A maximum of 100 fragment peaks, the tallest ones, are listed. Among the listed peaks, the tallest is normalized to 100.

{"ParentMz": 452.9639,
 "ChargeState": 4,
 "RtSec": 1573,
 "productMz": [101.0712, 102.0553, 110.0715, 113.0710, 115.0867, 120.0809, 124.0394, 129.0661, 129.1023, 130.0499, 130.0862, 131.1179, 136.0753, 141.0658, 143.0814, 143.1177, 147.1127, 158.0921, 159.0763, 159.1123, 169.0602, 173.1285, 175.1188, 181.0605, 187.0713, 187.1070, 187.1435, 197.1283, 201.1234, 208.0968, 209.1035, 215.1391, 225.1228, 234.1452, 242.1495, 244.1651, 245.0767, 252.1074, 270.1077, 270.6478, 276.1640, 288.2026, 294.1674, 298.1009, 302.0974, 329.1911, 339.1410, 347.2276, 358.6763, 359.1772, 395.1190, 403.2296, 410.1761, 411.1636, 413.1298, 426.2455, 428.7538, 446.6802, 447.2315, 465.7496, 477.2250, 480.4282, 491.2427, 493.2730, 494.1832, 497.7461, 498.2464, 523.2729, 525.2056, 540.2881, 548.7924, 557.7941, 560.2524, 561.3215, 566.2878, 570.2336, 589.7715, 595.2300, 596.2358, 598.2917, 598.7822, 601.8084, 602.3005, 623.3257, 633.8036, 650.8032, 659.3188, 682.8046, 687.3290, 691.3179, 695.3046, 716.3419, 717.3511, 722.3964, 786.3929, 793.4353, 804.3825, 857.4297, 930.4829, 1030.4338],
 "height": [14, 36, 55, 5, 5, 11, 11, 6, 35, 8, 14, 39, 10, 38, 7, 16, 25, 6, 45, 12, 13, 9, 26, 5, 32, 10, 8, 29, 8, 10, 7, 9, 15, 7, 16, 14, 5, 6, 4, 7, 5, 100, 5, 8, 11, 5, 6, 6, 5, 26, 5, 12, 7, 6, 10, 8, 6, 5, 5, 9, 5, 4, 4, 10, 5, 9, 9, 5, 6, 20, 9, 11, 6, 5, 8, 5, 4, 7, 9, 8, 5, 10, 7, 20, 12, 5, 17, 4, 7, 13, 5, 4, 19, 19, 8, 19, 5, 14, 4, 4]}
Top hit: LQGEDASNHAVM[Oxidation]HDLR (prob. 0.99)
Mods: oxidation on M12
Molecular formula: C73H117N25O27S
Monoisotopic mass: 1807.8271 Da
Mass error: -0.4 ppm
Matched intensity: 41%
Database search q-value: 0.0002
Organism: Drosophila melanogaster
Precursor neutral mass: 1807.826 Da
Stretches of unproven order: L1-Q2, G3-E4, A6-N8
Fragment ions: 288.2026 [y2], 110.0715 [H immonium], 102.0553 [E immonium], 175.1188 [y1], 623.3257 [y5-CH4SO], 540.2881 [y4], 722.3964 [y6-CH4SO], 793.4353 [y7-CH4SO], 659.3188 [y12-CH4SO^2], 242.1495 [b2], 225.1228 [b2-NH3], 857.4297 [y7], 101.0712 [Q immonium], 691.3179 [y12^2], 403.2296 [y3], 633.8036 [y11^2], 302.0974 [internal-GED], 601.8084 [y11-CH4SO^2], 498.2464 [y8^2 isotope], 497.7461 [y8^2], 465.7496 [y8-CH4SO^2], 786.3929 [y6], 687.3290 [y5], 410.1761 [internal-ASNH], 270.6478 [y4^2], 158.0921 [y1-NH3], 339.1410 [internal-SNH], 682.8046 [y12-NH3^2], 589.7715 [y10-NH3^2]

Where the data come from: Organism(s): Drosophila melanogaster. Proteolysis: trypsin. Run on Q Exactive, fragmented with HCD.